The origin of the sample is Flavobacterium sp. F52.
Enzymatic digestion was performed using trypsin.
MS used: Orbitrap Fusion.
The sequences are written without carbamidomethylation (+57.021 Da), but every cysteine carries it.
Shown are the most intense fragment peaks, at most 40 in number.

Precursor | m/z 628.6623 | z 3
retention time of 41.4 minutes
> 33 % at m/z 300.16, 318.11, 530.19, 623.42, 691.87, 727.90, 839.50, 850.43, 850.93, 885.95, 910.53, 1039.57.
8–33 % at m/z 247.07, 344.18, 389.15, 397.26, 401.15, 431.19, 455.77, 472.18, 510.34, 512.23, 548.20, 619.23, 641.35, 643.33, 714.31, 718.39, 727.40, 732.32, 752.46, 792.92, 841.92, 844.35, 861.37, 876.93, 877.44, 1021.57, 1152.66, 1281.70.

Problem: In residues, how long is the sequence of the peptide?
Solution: It contains 17 residues.

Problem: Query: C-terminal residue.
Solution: Lysine (K)

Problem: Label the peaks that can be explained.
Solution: y9 1039.57; y15 2+ M+1 850.93; y7 839.50; y8 910.53; y15 2+ 850.43; y16 2+ 885.95; b3 300.16; y12 2+ 691.87; int ADM 318.11; y5 623.42; y10 1152.66; y6 752.46; b7 732.32; y3 397.26; y16-NH3 2+ 877.44; y4 510.34; y13 2+ 727.40; y14 2+ 792.92; y13-H2O 2+ 718.39; y9-H2O 1021.57; int DM 247.07; b4 431.19; int TEI 344.18; y11 1281.70; y15-NH3 2+ 841.92; y8 2+ 455.77; y11 2+ 641.35; b7-H2O 714.31; y16-H2O 2+ 876.93

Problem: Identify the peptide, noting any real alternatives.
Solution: LADMATEIEASELLLHK
ID confidence: 0.99

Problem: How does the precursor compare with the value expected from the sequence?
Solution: m/z calculated: 628.6643. Resulting error: -3.2 ppm.

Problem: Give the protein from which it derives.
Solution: Cyclohex-1-ene-1-carbonyl-CoA dehydrogenase (acdA_1, A0AAC9CXF1, Flavobacterium anhuiense), residues 285 to 301 (shared; other genes: 2).

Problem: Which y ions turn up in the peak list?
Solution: y3, y4, y5, y6, y7, y8, y9, y10, y11, y12, y13, y14, y15 and y16.